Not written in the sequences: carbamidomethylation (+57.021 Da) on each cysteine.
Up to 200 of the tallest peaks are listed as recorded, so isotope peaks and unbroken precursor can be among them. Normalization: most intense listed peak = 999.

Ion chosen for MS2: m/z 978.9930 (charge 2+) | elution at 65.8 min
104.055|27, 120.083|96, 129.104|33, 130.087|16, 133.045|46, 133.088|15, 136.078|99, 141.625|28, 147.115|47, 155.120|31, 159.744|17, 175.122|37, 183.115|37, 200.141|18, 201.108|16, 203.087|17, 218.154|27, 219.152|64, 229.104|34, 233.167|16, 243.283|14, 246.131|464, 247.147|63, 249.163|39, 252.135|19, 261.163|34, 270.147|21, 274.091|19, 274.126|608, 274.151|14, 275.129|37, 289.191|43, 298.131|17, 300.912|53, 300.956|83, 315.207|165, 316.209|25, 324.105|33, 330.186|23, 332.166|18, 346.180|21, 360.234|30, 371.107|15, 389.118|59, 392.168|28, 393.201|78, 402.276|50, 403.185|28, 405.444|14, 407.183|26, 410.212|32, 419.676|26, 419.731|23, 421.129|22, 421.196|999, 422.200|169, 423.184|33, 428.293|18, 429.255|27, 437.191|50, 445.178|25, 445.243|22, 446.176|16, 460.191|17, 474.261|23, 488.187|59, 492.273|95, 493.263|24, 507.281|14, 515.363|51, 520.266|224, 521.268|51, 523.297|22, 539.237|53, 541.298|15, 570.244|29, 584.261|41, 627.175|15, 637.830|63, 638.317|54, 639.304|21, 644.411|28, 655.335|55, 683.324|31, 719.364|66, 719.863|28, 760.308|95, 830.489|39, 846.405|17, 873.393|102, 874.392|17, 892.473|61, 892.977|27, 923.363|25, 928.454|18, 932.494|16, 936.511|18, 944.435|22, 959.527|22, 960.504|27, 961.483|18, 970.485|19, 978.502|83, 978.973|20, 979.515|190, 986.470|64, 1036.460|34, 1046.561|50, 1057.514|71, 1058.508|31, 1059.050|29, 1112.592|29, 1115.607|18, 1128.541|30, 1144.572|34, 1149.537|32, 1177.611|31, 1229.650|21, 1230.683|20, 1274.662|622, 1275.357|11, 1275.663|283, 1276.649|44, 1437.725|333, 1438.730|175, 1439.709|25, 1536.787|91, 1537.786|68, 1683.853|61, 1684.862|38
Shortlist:
#1 CLFVYPMSEWEILAAK: fairly confident
PTMs: only the fixed ones | Backbone bonds with an ion: 14 of 15 | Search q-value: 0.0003 | Organism: Brochothrix thermosphacta | Measured neutral mass: 1955.971 Da | Residues the ladder does not order: C1-L2
Assignments:
- b(3), 421.196
- y(11), 1274.662
- b(2), 274.126
- a(2), 246.131
- y(12), 1437.725
- y(11) 13C, 1275.663
- b(4), 520.266
- y(12) 13C, 1438.730
- b(3) 13C, 422.200
- Imm-Y, 136.078
- Imm-F, 120.083
- a(4), 492.273
- int PMSEWE, 760.308
- y(13), 1536.787
- a(3), 393.201
- y(13) 13C, 1537.786
- y(12)²⁺, 719.364
- int FV-CO, 219.152
- int FV, 247.147
- y(11)²⁺, 637.830
- y(14), 1683.853
- a(5), 655.335
- y(5), 515.363
- b(4) 13C, 521.268
- y(4), 402.276
- y(9), 1046.561
- y(1), 147.115
- a(1), 133.045
- y(3), 289.191
- y(7), 830.489
- y(14) 13C, 1684.862
- b(2) 13C, 275.129
- int LF, 261.163
- int PM, 229.104
- y(1)-H2O, 129.104
- int FVY, 410.212
- y(10), 1177.611
- b(5), 683.324
- int LFV, 360.234
- y(6), 644.411
- y(12)²⁺ 13C, 719.863
- b(3)-H2O, 403.185
- int YPM, 392.168
- Imm-M, 104.055
- y(2), 218.154
- int EWE, 445.178
- int LFVY, 523.297
- y(8), 959.527
- p-NH3²⁺, 970.485
- y(2)-H2O, 200.141
- int PM-CO, 201.108
- int LF-CO, 233.167
- y(1)-NH3, 130.087

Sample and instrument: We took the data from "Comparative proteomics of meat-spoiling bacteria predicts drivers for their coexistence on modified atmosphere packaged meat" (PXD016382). Experimental condition: material: bacterial cells; medium: meat simulation medium; time: exponential growth phase. enzyme=trypsin. Run on Q Exactive HF-X, fragmented with HCD.